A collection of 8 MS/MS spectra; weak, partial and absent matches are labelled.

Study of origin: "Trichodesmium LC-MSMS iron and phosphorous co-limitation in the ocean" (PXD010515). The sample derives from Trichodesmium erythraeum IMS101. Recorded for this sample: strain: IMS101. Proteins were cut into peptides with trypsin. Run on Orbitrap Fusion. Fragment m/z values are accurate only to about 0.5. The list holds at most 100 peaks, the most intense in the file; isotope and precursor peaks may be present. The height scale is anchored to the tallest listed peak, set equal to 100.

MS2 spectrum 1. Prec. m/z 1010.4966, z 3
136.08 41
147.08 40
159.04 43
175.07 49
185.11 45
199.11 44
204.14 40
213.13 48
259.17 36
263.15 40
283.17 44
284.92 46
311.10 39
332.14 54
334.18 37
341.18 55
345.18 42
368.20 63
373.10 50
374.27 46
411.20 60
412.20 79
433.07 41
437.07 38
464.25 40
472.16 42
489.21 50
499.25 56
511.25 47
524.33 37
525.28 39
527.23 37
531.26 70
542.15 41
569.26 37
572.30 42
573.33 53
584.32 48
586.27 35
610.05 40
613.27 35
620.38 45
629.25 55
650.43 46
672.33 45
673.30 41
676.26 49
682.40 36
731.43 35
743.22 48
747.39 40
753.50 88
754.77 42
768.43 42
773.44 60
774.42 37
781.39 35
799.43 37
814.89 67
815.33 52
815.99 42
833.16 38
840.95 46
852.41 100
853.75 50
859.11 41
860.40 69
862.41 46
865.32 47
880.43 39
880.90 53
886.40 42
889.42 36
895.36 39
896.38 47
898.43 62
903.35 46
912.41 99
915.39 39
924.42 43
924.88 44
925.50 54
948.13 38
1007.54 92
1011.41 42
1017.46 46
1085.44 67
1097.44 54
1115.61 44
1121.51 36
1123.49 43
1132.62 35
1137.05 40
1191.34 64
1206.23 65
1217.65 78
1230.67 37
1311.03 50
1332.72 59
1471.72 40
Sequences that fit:
1) MAHAASLAVAESPGQEFN(+0.98)PLFLC(+57.02)GGVGLGK, medium
2) MAHAASLAVAESPGQ(+0.98)EFNPLFLC(+57.02)GGVGLGK, very low
Ion assignments, assuming the first: 852.41 -> b9, 1007.54 -> y10, 1217.65 -> y12, 860.40 -> y9, 1085.44 -> b21++, 411.20 -> b4, 1332.72 -> y13, 175.07 -> a2, 374.27 -> y4, 204.14 -> y2, 147.08 -> y1, 747.39 -> y8, 569.26 -> b6, 682.40 -> b7

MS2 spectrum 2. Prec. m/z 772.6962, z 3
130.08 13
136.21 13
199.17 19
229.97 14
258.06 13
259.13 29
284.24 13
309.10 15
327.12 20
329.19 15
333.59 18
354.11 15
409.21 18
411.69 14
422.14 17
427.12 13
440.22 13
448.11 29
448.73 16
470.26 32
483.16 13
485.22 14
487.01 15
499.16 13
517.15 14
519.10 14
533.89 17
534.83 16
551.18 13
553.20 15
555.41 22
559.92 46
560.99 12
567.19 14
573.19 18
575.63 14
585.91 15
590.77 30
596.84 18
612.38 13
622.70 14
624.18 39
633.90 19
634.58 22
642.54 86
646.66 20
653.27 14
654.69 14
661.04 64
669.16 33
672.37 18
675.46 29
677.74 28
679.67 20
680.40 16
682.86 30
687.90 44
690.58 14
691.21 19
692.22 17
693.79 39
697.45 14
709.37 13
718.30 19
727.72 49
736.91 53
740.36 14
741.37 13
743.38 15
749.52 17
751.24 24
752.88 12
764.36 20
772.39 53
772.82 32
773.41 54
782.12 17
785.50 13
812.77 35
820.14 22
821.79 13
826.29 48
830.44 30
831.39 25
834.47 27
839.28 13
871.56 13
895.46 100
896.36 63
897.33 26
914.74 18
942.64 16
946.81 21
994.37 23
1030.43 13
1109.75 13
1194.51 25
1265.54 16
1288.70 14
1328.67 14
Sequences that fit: no reliable match

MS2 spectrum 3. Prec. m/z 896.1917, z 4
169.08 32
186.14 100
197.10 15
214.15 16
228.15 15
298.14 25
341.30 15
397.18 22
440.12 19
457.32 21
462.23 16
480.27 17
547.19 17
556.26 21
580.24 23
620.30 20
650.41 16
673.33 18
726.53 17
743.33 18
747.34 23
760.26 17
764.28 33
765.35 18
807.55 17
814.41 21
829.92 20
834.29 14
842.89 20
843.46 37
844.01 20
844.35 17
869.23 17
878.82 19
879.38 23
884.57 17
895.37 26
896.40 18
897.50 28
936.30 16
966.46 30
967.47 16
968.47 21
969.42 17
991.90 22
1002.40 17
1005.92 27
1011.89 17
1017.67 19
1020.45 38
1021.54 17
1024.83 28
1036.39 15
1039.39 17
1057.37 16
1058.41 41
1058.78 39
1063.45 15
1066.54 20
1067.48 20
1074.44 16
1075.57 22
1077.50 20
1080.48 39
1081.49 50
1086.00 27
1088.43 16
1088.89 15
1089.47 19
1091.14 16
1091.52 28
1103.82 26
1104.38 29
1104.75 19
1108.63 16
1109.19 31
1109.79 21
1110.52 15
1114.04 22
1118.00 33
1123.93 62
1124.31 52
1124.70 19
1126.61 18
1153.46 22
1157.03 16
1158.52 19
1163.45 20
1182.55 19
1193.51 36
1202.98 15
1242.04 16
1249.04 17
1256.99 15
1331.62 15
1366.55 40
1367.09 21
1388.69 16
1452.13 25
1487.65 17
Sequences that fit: unidentified

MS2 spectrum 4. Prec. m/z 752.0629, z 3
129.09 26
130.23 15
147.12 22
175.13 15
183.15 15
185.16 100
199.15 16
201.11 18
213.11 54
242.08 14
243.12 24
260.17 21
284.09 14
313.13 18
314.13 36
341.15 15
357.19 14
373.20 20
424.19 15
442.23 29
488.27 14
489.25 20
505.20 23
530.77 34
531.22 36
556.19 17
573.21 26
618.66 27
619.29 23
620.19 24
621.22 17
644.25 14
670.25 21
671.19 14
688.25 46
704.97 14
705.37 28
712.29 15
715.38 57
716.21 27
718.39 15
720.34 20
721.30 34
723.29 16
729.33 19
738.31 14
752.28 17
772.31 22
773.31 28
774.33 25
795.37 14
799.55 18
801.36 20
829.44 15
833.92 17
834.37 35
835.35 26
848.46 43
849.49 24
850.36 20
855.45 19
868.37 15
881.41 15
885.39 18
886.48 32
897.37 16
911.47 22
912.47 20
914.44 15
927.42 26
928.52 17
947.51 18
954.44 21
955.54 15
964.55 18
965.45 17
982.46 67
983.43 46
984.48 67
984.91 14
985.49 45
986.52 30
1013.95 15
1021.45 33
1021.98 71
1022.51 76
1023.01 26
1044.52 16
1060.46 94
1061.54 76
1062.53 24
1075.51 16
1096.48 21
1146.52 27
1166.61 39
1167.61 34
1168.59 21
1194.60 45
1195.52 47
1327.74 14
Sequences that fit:
1) VLAGSIRDDGPLPDTQMDLIK, high
Mass error: -0.3 ppm
Order taken from the database: V1-L2, I6-D9, P11-L12, P13-D14, T15-Q16
Ion assignments: 185.16 -> a2, 1060.46 -> y9, 1061.54 -> y9 isotope, 1021.98 -> y19++, 984.48 -> b10, 213.11 -> b2, 1194.60 -> b12, 848.46 -> y7, 530.77 -> y9++, 129.09 -> y1-H2O, 927.42 -> b9, 849.49 -> y7 isotope, 243.12 -> y2-NH3, 619.29 -> y5, 147.12 -> y1, 260.17 -> y2, 373.20 -> y3, 729.33 -> y6-H2O, 928.52 -> b9 isotope, 914.44 -> y16++, 341.15 -> b4, 284.09 -> b3, 1327.74 -> y12, 795.37 -> b8-NH3, 488.27 -> y4

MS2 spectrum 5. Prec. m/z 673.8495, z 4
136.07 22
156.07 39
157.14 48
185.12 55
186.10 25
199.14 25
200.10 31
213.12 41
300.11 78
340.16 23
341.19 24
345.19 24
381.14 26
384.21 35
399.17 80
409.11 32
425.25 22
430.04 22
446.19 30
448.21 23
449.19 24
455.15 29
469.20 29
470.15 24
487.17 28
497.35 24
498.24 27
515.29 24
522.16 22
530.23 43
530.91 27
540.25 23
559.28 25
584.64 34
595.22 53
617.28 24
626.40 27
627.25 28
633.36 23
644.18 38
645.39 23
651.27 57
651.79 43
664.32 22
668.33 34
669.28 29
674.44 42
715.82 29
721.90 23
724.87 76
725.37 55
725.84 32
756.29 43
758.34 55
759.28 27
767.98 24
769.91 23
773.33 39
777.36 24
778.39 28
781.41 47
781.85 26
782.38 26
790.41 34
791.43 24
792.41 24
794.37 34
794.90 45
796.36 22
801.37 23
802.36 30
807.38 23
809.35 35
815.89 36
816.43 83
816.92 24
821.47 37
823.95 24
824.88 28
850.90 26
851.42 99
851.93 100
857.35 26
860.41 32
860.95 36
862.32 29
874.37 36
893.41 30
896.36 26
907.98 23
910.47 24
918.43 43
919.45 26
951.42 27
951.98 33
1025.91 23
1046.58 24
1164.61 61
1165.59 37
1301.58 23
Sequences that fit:
1) AIAQLKPDVEVHFISAVTENMVSGH, high
Mass error: -0.1 ppm
Order taken from the database: A1-I2, A3-Q4, K6-V11
Ion assignments: 399.17 -> y4, 300.11 -> y3, 724.87 -> b13++, 1164.61 -> b11, 651.27 -> b12++, 185.12 -> b2, 157.14 -> a2, 781.41 -> b14++, 530.23 -> y5, 213.12 -> y2, 773.33 -> y7, 156.07 -> y1, 644.18 -> y6, 1165.59 -> b11 isotope, 874.37 -> y8, 860.95 -> b16++, 384.21 -> b4, 200.10 -> y4++, 627.25 -> y6-NH3, 487.17 -> y9++, 824.88 -> b15++, 857.35 -> y8-NH3, 381.14 -> y4-H2O, 910.47 -> b17++, 497.35 -> b5

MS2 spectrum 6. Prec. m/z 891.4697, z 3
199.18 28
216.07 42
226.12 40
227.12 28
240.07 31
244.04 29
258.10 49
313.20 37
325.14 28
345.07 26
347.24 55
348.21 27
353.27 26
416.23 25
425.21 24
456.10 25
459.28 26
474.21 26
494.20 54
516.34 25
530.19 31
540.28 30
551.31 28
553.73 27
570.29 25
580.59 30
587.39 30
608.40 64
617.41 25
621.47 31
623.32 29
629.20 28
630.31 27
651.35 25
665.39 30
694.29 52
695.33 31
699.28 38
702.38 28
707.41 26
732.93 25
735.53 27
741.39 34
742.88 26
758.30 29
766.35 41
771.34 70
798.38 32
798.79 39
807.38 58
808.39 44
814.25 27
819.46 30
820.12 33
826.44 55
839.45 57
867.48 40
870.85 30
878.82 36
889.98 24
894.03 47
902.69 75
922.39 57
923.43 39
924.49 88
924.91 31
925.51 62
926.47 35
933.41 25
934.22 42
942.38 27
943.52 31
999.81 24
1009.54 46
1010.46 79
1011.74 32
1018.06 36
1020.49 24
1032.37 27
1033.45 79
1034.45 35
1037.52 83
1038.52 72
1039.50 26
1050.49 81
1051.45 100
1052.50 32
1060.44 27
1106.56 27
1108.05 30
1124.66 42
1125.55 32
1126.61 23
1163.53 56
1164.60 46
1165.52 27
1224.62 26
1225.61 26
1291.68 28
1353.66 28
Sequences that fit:
1) GVRPVVGTTGLSQEQIQDLAEFAEK, high
Mass error: +2.1 ppm
Order taken from the database: G1-R3, P4-V6, Q13-E14, A23-K25
Ion assignments: 924.49 -> b10, 1037.52 -> b11, 1050.49 -> y9, 1033.45 -> y19++ or y9-NH3, 608.40 -> b6, 807.38 -> y7, 922.39 -> y8, 1163.53 -> y10, 347.24 -> y3, 494.20 -> y4, 694.29 -> y6, 1164.60 -> y10 isotope, 1124.66 -> b12, 766.35 -> b8, 867.48 -> b9, 923.43 -> y8 isotope, 313.20 -> b3, 1125.55 -> b12 isotope, 665.39 -> b7, 623.32 -> y5, 1291.68 -> y11, 1106.56 -> b12-H2O, 553.73 -> b12-H2O++, 933.41 -> b18++, 1020.49 -> b11-NH3

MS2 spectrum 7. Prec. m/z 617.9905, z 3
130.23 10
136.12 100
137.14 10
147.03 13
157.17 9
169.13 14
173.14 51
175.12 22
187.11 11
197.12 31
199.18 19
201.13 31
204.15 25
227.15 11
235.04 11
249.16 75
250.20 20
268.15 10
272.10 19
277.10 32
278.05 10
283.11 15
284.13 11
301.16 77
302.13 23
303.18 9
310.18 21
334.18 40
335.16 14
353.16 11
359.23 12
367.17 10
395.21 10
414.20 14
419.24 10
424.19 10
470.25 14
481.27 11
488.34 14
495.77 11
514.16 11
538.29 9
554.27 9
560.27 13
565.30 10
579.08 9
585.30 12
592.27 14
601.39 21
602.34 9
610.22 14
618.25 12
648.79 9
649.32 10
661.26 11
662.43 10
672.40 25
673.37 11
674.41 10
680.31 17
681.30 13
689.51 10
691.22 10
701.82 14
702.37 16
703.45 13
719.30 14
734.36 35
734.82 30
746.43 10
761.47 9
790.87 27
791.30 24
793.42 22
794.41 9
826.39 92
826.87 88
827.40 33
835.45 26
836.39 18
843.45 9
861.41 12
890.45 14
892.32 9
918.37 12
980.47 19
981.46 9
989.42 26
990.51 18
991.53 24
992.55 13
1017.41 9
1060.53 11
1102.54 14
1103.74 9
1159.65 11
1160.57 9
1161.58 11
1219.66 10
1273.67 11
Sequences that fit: unknown

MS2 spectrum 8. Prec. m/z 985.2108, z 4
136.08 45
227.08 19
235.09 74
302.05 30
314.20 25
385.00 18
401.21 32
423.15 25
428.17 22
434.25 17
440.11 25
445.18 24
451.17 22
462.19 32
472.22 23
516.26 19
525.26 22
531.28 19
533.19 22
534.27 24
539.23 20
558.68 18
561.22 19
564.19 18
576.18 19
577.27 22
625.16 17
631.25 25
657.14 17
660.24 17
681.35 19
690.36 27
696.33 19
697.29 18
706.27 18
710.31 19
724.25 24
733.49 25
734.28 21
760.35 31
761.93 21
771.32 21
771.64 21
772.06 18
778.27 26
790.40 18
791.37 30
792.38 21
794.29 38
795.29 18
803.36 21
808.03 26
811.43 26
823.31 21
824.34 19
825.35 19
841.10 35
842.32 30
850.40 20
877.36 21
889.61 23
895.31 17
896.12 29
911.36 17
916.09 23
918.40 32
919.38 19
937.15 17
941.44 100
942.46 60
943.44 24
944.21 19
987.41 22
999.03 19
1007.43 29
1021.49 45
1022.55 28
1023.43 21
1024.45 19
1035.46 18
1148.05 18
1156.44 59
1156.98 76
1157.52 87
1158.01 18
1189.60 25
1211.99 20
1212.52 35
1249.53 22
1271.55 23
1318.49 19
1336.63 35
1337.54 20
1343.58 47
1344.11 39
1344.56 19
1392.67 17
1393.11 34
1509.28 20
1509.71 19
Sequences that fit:
1) VYC(+57.02)N(+0.98)GEVVMTVGSTQPEIHVDVWSGNHPYFTGTQK, fairly high
Mass error: +1.4 ppm
Order taken from the database: V1-C3, N4-E6, V8-T10, G12-S13, T14-Q15, P16-I18, H19-D21, G25-H27, P28-Y29, T31-K35
Ion assignments: 941.44 -> y8, 1156.98 -> y20++, 235.09 -> a2, 942.46 -> y8 isotope, 1343.58 -> y24++, 136.08 -> imm(Y), 1336.63 -> y12, 1393.11 -> y25++, 918.40 -> y16++ or b17-H2O++, 811.43 -> y14++, 423.15 -> b3, 534.27 -> y5, 724.25 -> b6, 1271.55 -> y22++, 577.27 -> b5-H2O, 987.41 -> y17++, 1249.53 -> y11, 771.64 -> y20+++, 761.93 -> y13++, 823.31 -> b7, 1337.54 -> y12 isotope, 681.35 -> y6, 516.26 -> y5-H2O, 696.33 -> y18+++ or a6, 1035.46 -> b9-H2O, 706.27 -> b6-H2O